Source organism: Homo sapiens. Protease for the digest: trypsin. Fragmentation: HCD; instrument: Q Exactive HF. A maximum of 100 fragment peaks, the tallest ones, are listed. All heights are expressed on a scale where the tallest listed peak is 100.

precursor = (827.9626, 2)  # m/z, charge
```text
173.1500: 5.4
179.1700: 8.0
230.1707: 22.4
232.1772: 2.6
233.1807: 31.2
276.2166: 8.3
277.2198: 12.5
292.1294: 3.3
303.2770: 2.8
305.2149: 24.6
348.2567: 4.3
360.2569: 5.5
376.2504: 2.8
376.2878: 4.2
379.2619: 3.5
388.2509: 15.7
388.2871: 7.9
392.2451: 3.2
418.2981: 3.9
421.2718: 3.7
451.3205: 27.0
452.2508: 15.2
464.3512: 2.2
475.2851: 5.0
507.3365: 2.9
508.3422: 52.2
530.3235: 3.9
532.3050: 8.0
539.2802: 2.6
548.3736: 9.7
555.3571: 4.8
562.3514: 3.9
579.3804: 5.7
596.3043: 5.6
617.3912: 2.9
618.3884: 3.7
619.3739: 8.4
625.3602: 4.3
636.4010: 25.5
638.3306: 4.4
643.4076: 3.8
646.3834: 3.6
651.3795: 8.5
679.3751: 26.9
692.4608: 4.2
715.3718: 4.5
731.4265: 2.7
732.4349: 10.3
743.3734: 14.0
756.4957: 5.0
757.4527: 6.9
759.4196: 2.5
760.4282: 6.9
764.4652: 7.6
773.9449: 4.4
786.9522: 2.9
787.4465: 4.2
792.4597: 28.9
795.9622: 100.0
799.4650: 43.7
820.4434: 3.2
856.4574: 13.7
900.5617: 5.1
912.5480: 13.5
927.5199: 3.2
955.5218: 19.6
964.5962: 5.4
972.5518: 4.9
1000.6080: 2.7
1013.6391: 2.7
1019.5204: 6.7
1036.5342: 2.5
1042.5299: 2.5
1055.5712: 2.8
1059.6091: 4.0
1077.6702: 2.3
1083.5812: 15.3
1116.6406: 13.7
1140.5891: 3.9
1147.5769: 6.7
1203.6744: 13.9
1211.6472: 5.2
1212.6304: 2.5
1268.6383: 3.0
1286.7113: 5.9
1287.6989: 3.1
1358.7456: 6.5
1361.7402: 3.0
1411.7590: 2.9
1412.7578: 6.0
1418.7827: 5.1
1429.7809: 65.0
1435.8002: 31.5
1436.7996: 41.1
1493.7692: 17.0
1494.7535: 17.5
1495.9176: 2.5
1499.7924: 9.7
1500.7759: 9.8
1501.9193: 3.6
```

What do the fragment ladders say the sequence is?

The 2+ precursor ion, m/z 827.9626, has neutral mass 1653.911 Da.

y series, C-terminal end first, starting from the mass of water plus a proton (19.018):
y1 451.3205: +432.3027 = K(+304.21)
y2 508.3422: +57.0217 = G
y3 636.4010: +128.0588 = Q
y4 799.4650: +163.0640 = Y
y5 912.5480: +113.0830 = L/I
y6 1059.6091: +147.0611 = F
y7 1116.6406: +57.0315 = G
y8 1203.6744: +87.0338 = S
From the last y ion to the whole peptide (MH+): 451.24 = M(+15.99) with the terminal +304.21

b fragments, read from the N-terminus, starting with one proton (1.007):
b1 452.2508: +451.2435 = M(+15.99) with the terminal +304.21
b2 539.2802: +87.0294 = S
b3 596.3043: +57.0241 = G
b4 743.3734: +147.0691 = F
b5 856.4574: +113.0840 = L/I
b6 1019.5204: +163.0630 = Y
b7 1147.5769: +128.0565 = Q
MH+ - H2O - last b ion: 489.33 = perhaps G + K(+304.21) (order unknown)

matched_peptide = [+304.2071]-M[+15.9949]SGFIYQGK[+304.2071]; calculated_mass = 1653.905 Da. The mass differences alone cannot distinguish L from I.

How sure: confident, 99%
Assigned peaks: 292.13 int SGF | 305.21 cleaved tag | 451.32 y1 | 452.25 b1 | 475.29 b2-64 | 508.34 y2 | 532.31 b3-64 | 539.28 b2 | 596.30 b3 | 618.39 y3-18 | 619.37 y3-17 | 636.40 y3 | 679.38 b4-64 | 743.37 b4 | 792.46 b5-64 | 795.96 prec-64^2 | 799.47 y4 | 856.46 b5 | 912.55 y5 | 955.52 b6-64 | 1019.52 b6 | 1059.61 y6 | 1083.58 b7-64 | 1116.64 y7 | 1147.58 b7 | 1203.67 y8